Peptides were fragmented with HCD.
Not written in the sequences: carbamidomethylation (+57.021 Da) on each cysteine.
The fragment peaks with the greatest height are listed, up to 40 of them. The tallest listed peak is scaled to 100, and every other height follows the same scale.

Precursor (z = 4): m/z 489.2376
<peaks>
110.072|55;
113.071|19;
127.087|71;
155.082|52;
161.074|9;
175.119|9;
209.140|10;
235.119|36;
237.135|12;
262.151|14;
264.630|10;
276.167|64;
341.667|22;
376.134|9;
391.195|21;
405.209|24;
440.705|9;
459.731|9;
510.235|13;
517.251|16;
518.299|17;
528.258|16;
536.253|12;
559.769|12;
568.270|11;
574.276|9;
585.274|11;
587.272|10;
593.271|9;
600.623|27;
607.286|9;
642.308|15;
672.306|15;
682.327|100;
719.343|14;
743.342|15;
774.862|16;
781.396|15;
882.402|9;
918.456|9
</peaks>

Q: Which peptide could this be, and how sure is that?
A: GPPHQGPPMHHVPGHESR
Confidence: 0.99
Next best: n/a

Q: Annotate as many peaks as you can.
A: H immonium 110.07; a2 127.09; b2 155.08; y1 175.12; int(HV-CO) 209.14; int(PH) 235.12; int(HV) 237.14; y2 262.15; y4^2 264.63; y6^2 341.67; y3 391.20; y8^2 459.73; b5 517.25; y4 528.26; y15^3 568.27; b6 574.28; y5 585.27; b11^2 587.27; y16^3 600.62; y11^2 642.31; y6 682.33; y13^2 719.34; y14-NH3^2 774.86; y7 781.40; y8 918.46

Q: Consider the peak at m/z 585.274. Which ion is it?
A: Peak m/z 585.274 -> y5: the last 5 residues (GHESR), charge 1+.

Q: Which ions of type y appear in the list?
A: y1, y2, y3, y4, y5, y6, y7, y8, y11, y13, y15 and y16.

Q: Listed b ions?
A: b2, b5, b6 and b11.

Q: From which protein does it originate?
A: Cleavage stimulation factor subunit 2 (CSTF2, P33240), residues 348 to 365.